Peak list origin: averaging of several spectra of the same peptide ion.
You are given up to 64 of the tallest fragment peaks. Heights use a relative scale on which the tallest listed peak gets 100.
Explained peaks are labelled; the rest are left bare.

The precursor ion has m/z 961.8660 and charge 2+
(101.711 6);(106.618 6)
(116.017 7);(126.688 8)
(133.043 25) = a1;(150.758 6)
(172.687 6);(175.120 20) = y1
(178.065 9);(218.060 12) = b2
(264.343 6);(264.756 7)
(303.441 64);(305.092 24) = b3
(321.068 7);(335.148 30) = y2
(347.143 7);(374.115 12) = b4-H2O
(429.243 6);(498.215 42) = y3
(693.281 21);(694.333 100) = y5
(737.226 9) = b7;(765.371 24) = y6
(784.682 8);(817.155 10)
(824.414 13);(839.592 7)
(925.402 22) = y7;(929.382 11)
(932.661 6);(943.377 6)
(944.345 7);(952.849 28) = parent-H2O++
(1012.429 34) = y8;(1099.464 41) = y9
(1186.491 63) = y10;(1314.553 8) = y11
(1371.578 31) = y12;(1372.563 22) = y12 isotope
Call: C(+57.02)GSSC(+57.02)GQSSSC(+57.02)APVYC(+57.02)R
Match confidence: near certain
Mods: carbamidomethylation on C1, carbamidomethylation on C5, carbamidomethylation on C11 and carbamidomethylation on C16; Molecular formula: C72H115N25O29S4; Share of listed intensity explained: 70%; Cleavages seen: 13 of 16; Order not fixed by the main ion series: C1-G2, S4-C5, P13-V14

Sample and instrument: Organism(s): Escherichia coli. Fragmentation used: HCD.